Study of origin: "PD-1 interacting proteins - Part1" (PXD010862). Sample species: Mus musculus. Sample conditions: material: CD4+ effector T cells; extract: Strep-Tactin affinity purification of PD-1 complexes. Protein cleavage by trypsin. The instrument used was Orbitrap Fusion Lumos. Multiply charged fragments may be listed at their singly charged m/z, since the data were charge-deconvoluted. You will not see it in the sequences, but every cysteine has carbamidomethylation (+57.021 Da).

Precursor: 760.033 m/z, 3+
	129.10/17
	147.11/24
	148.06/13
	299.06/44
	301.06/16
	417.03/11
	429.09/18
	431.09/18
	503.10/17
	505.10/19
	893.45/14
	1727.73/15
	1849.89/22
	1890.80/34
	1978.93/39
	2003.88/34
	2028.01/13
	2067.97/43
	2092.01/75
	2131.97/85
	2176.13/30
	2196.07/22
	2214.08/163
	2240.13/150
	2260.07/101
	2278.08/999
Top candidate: ADLEM[+15.9949]QIESLTEELAYLKK and a calcium ion in place of two protons (+37.947 Da), position not fixed by the fragments (prob. 0.40)
Peaks accounted for: 2278.08: precursor | 2131.97: b18 | 2092.01: y17 | 2067.97: b18-CH4SO | 1978.93: y16 | 1890.80: b16 | 2003.88: b17 | 147.11: y1 | 1849.89: y15 | 129.10: y1-H2O | 1727.73: b15 | 2028.01: y17-CH4SO